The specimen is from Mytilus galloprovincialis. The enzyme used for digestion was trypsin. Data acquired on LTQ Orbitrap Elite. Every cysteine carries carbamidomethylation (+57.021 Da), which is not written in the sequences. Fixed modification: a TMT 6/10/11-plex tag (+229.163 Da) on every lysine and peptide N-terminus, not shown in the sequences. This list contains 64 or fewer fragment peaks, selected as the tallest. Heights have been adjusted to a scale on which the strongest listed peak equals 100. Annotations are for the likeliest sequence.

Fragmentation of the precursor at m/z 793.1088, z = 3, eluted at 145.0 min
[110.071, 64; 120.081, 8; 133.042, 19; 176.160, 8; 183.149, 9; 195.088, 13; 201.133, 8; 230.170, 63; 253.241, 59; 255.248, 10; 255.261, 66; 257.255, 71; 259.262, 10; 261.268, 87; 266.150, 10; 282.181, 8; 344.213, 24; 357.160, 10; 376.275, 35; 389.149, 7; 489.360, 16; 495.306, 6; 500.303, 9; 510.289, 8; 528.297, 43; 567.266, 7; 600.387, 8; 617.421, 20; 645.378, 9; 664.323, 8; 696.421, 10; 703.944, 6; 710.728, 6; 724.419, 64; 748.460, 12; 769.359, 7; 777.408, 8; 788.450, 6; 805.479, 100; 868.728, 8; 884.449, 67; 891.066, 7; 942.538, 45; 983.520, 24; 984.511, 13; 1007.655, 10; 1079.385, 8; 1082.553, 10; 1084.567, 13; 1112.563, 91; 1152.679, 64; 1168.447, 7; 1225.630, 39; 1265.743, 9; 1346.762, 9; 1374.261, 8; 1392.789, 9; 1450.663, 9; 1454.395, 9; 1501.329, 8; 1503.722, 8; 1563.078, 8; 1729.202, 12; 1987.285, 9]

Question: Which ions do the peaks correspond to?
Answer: 376.275: y1 +K, 489.360: y2 +I, 617.421: y3 +Q, 748.460: y4 +M, 805.479: y5 +G, 942.538: y6 +H, 1152.679: y8 +PL, 344.213: b1 +N, 528.297: b3 +PS, 724.419: b5 +PV, 884.449: b6 +C, 983.520: b7 +V, 1112.563: b8 +E, 600.387: y3-NH3, 788.450: y5-NH3, 510.289: b3-H2O, 500.303: a3, 696.421: a5, 1084.567: a8, 195.088: int. HG, 357.160: int. PVC, 389.149: int. CVE, 664.323: int. PLHGMQ, 110.071: imm H, 133.042: imm C(cam), 230.170: whole tag

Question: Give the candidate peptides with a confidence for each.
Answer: NPSPVCVEIPLHGMQIK
Match confidence: 99%
Alternatives: none found

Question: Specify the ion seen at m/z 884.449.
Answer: The ion b6 accounts for m/z 884.449: the first 6 residues (NPSPVC), charge 1+.

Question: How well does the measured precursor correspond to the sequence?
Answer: The mass error is -0.7 ppm, as the calculated m/z is 793.1094.

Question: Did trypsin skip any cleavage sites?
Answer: The peptide contains none.

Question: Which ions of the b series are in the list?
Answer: b1, b3, b5, b6, b7 and b8.